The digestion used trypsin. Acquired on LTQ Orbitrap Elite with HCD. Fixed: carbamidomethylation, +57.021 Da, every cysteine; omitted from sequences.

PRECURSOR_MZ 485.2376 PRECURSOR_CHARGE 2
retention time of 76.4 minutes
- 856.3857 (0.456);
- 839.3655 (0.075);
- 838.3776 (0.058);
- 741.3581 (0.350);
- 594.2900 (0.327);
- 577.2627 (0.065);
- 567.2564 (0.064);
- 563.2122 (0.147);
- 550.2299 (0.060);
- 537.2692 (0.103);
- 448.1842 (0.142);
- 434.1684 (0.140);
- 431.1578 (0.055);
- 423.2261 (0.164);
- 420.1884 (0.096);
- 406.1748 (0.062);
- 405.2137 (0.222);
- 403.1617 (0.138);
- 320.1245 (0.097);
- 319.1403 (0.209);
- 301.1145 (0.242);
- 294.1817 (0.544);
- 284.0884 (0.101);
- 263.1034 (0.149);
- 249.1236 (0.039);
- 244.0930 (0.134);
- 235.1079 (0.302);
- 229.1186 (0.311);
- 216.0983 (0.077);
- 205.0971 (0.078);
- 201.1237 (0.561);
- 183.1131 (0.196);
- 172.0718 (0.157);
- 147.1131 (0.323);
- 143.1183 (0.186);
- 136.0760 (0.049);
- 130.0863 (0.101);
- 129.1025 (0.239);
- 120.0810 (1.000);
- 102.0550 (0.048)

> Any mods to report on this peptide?
No, nothing to report.

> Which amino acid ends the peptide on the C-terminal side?
Lysine, symbol K.

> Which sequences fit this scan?
IDFGNEFK, 99%

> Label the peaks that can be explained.
imm. F	120.0810
a2	201.1237
y2	294.1817
y7	856.3857
y6	741.3581
y5	594.2900
y1	147.1131
b2	229.1186
int. DF-CO	235.1079
int. GNE	301.1145
y1-H2O	129.1025
y3-H2O	405.2137
int. FGN	319.1403
y3	423.2261
int. GN	172.0718
int. DF	263.1034
int. FGNE	448.1842
int. DFGN	434.1684
int. NE	244.0930
y4	537.2692
y1-NH3	130.0863
int. DFG	320.1245
int. FG	205.0971
int. NE-CO	216.0983
y7-NH3	839.3655
y5-NH3	577.2627
y7-H2O	838.3776
imm. E	102.0550

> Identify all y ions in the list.
y1, y2, y3, y4, y5, y6 and y7.

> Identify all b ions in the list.
b2.

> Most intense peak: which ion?
m/z 120.0810, ion imm. F, the immonium ion of phenylalanine.